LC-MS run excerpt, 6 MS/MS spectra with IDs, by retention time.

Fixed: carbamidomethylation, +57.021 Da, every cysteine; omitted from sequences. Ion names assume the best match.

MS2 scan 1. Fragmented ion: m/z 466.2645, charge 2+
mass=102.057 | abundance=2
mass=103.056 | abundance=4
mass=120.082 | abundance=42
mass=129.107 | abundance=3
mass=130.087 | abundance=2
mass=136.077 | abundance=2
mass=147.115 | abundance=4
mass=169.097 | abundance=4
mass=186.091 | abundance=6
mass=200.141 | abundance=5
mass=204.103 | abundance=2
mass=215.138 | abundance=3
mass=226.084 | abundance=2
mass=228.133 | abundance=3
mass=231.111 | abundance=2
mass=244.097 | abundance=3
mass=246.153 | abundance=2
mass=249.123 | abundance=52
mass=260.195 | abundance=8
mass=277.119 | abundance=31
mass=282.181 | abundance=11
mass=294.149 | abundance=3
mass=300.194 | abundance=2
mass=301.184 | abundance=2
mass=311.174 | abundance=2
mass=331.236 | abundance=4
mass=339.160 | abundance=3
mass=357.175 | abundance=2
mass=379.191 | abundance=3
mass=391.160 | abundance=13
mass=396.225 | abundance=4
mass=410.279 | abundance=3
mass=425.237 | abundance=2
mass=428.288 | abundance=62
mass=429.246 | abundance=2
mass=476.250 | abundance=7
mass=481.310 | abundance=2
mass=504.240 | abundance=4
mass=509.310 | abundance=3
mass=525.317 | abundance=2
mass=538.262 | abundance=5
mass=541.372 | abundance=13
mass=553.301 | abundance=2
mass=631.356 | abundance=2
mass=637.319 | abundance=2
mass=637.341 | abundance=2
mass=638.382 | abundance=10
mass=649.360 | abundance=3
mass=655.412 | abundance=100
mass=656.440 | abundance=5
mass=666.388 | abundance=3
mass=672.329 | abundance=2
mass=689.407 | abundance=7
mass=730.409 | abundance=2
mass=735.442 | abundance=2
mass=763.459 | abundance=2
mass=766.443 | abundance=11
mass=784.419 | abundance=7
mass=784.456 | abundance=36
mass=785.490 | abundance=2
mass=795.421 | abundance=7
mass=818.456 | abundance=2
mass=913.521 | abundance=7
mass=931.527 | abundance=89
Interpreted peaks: Imm-F 120.082; y1-NH3+ 130.087; y1+ 147.115; internal-PA 169.097; internal-NL-CO 200.141; internal-NL 228.133; a2+ 249.123; y2+ 260.195; b2+ 277.119; internal-LPA 282.181; y3+ 331.236; internal-ENL 357.175; b3+ 391.160; internal-NLPA 396.225; y4-H2O+ 410.279; y4+ 428.288; a4+ 476.250; b4+ 504.240; y5+ 541.372; y6-NH3+ 638.382; y6+ 655.412; b6+ 672.329; y7-H2O+ 766.443; y7+ 784.456; precursor+ 931.527
Putative IDs:
  FENLPALK (0.99)
Monoisotopic mass: 930.5175 Da
Backbone bonds with an ion: 7 of 7
Precursor neutral mass: 930.514 Da

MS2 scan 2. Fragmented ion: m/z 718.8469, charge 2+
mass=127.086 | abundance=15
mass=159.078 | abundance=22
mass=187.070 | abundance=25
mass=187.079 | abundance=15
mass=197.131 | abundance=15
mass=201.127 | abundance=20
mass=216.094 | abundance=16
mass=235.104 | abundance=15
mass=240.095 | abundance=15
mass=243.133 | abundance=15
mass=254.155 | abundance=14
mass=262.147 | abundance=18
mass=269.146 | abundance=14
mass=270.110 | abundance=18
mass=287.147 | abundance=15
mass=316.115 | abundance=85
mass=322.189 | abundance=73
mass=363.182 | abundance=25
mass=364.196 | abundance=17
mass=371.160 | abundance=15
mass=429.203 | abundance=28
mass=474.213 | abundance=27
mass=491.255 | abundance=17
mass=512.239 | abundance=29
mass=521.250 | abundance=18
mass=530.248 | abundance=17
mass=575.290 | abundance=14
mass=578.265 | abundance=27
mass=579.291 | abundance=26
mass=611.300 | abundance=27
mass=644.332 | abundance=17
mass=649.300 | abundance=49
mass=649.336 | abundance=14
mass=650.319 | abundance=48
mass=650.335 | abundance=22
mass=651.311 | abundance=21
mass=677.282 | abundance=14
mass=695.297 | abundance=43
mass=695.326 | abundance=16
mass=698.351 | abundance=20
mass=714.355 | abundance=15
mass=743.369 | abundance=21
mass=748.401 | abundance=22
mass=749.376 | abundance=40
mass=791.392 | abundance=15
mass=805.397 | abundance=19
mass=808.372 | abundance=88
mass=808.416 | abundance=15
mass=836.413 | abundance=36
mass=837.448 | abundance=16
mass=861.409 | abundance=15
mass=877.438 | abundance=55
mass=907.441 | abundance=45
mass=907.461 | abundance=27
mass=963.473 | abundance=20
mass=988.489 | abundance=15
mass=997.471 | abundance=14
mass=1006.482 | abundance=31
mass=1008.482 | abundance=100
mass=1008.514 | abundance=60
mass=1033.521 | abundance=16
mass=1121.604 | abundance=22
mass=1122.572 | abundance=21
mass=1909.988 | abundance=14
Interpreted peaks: a2+ 159.078; b2+ 187.070; b3+ 316.115; y2+ 322.189; b4+ 429.203; b5-H2O+ 512.239; b5+ 530.248; b6-H2O+ 611.300; y5-H2O+ 677.282; y5+ 695.297; y6+ 808.372; y7+ 907.461; y8+ 1008.514; y9+ 1121.604
Putative IDs:
  DAEITVIEEDFR (0.99)
Monoisotopic mass: 1435.6831 Da
Backbone bonds with an ion: 7 of 11
Precursor neutral mass: 1435.679 Da

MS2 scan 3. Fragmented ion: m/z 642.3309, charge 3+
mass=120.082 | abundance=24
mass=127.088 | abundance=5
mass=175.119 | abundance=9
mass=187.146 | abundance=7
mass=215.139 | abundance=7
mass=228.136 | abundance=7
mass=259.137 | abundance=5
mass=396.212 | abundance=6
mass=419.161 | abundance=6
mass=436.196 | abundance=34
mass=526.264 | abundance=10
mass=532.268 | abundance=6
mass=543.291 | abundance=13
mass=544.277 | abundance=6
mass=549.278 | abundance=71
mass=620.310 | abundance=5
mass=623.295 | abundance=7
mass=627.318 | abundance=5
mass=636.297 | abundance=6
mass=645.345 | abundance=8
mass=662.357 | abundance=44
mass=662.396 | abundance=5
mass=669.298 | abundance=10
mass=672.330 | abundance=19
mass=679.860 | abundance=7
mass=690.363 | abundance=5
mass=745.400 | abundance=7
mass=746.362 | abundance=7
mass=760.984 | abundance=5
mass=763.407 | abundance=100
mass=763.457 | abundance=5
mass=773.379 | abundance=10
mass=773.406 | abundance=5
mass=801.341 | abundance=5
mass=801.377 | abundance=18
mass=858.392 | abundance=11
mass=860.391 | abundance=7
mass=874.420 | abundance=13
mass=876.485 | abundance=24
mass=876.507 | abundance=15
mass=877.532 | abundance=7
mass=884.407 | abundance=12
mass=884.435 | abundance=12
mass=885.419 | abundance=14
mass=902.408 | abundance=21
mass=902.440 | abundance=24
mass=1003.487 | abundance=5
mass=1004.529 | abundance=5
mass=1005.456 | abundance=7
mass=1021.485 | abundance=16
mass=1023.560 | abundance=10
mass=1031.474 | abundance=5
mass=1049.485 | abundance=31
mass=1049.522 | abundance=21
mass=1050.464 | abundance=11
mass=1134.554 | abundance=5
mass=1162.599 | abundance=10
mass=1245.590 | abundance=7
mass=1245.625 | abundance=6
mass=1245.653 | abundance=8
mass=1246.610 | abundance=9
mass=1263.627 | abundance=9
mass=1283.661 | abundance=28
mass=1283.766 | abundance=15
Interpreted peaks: Imm-F 120.082; b2-NH3++ 127.088; y1+ 175.119; internal-IT 215.139; y2-NH3+ 259.137; y3+ 436.196; b5-NH3+ 526.264; b5+ 543.291; y4+ 549.278; y5-NH3+ 645.345; y5+ 662.357; b6+ 672.330; b12-H2O++ 679.860; b13++ 745.400; y6+ 763.407; a7+ 773.379; b7+ 801.377; a8+ 874.420; y7+ 876.507; b8-H2O+ 884.407; b8+ 902.408; y8+ 1023.560; b9-H2O+ 1031.474; b9+ 1049.485; b11-H2O+ 1245.625; b11-NH3+ 1246.610; b11+ 1263.627
Putative IDs:
  RLGTDEETFITILCTR (0.99)
Monoisotopic mass: 1923.9724 Da
Backbone bonds with an ion: 10 of 15
Precursor neutral mass: 1923.971 Da

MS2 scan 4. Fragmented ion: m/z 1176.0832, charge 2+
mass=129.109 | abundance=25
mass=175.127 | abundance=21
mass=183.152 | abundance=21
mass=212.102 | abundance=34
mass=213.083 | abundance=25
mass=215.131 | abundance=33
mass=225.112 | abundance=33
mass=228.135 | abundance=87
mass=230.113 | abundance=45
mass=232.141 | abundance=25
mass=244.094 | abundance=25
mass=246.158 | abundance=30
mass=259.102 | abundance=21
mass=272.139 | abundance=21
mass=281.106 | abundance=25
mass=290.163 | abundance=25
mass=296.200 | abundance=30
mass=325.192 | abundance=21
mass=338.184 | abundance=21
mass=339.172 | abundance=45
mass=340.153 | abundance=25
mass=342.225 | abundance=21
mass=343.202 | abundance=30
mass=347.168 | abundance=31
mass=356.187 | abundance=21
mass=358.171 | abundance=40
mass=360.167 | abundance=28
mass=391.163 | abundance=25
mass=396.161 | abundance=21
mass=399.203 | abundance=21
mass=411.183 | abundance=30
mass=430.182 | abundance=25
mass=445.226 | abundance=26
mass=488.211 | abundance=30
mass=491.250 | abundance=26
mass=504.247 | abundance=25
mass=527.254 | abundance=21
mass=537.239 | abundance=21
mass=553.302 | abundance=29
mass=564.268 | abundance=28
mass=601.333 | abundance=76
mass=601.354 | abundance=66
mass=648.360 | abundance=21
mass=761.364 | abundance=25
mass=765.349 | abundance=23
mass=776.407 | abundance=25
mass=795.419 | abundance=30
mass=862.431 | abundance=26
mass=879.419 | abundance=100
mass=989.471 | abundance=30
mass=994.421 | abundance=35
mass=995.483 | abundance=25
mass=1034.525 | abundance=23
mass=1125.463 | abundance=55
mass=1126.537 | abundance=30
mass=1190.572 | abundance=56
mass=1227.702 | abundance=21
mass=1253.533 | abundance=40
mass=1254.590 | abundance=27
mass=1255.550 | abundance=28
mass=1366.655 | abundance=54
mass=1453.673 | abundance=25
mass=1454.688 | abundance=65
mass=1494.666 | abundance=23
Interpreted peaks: b2+ 228.135; y2+ 246.158; internal-QTQ 358.171; b5-NH3+ 553.302; y5+ 601.333; y7+ 879.419; y10+ 1253.533; y11+ 1366.655; y12+ 1453.673
Putative IDs:
  LNLQTQLSSLQMDYDNLQAR (0.90)
Monoisotopic mass: 2350.1587 Da
Backbone bonds with an ion: 7 of 19
Precursor neutral mass: 2350.152 Da

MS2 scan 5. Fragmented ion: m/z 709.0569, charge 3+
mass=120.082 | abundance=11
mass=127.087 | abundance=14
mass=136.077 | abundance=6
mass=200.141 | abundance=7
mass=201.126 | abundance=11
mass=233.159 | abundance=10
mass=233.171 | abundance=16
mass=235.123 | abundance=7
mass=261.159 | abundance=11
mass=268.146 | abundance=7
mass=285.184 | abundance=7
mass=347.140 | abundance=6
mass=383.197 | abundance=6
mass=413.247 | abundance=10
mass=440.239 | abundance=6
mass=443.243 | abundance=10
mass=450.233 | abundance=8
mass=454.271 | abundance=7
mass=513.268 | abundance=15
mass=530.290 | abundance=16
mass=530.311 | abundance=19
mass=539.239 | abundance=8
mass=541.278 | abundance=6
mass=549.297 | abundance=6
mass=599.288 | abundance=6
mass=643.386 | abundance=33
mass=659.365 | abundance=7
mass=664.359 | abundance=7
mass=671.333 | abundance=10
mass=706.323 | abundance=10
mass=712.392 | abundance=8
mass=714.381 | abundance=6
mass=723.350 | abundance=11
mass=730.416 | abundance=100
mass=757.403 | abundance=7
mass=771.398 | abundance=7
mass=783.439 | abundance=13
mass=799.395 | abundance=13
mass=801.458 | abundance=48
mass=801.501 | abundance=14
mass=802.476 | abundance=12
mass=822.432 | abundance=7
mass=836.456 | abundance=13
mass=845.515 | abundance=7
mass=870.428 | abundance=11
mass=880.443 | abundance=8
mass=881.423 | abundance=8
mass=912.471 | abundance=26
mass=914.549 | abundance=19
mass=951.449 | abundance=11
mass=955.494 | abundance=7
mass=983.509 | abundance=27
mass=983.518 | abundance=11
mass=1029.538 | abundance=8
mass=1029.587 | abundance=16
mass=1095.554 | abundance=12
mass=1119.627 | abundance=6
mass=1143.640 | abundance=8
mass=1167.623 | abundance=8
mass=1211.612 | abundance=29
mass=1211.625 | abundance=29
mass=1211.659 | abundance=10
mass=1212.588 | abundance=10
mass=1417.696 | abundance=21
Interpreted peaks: Imm-F 120.082; b2+ 261.159; y4+ 530.311; y5+ 643.386; b6+ 671.333; y6+ 730.416; a7+ 771.398; y7-H2O+ 783.439; b7+ 799.395; y7+ 801.458; b8+ 912.471; y8+ 914.549; b9+ 983.509; y9+ 1029.587; b11+ 1211.625
Putative IDs:
  LFAMAHQLALDLASLNIQR (0.99)
Monoisotopic mass: 2124.1514 Da
Backbone bonds with an ion: 11 of 18
Precursor neutral mass: 2124.149 Da

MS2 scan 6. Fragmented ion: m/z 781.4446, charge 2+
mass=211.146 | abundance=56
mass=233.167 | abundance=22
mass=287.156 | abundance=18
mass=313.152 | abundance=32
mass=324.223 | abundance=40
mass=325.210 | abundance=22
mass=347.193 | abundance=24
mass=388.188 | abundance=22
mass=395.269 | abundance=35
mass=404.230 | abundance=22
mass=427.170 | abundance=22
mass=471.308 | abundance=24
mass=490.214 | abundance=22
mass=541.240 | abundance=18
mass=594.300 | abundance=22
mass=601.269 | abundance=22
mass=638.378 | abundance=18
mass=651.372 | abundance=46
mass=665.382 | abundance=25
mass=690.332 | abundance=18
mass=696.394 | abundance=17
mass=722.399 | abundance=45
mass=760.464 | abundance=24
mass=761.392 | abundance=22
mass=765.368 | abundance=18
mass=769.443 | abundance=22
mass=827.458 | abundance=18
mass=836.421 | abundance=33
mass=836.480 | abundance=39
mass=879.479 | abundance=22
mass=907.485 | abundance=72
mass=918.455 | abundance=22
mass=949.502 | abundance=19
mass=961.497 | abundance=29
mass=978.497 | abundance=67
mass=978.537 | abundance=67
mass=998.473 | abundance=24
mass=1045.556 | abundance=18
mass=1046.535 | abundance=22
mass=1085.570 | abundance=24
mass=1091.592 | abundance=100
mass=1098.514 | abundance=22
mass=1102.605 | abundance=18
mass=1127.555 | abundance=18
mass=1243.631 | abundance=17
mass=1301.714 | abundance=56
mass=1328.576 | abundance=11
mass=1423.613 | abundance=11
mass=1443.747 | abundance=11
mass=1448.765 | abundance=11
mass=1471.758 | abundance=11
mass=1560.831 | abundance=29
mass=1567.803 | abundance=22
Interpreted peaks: a2+ 233.167; y3-NH3+ 404.230; y12++ 651.372; y5+ 665.382; y6+ 722.399; y8+ 907.485; y9-NH3+ 961.497; y9+ 978.497; y10+ 1091.592; y12+ 1301.714
Putative IDs:
  IFPLLAANGPFVFR (0.90)
Monoisotopic mass: 1560.8817 Da
Backbone bonds with an ion: 6 of 13
Precursor neutral mass: 1560.875 Da

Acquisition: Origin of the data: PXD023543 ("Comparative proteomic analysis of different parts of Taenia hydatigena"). The sample derives from Taenia hydatigena. The study compares the proteomes of two parts of the larval cyst (Cysticercus tenuicollis) of the canine tapeworm Taenia hydatigena: the scolex (CS) and the cyst without the scolex (CWS). The cysts were collected from the mesentery of slaughtered sheep and profiled by label-free LC-MS/MS, with selected proteins validated by Western blotting. Cyst parts ground in liquid nitrogen with protease inhibitors, centrifuged, filtered; SDS-PAGE, gel bands in-gel digested; nanoLC-MS/MS on LTQ Orbitrap Velos, DDA top 8, HCD; Mascot search against Taenia solium database, iBAQ label-free quantification. Enzyme: trypsin.